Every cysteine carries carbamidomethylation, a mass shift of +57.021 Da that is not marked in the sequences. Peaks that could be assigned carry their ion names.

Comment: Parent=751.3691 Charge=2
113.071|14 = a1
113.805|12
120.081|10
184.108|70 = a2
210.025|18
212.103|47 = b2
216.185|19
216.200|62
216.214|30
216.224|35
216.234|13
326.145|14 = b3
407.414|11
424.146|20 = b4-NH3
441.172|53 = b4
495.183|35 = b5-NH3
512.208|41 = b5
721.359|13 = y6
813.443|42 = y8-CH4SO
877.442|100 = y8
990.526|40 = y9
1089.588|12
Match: (+26.02)-NANDAIGVM(+15.99)QIADK
Est. probability: 0.35
Other candidates: something unlisted - 0.65

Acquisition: Sampled organism(s): Nautilia sp. PV-1. Conditions of this sample: strain: PV-1; material: cells; genome: NZ_CP026530. Cleavage enzyme: trypsin. MS instrument: Q Exactive HF.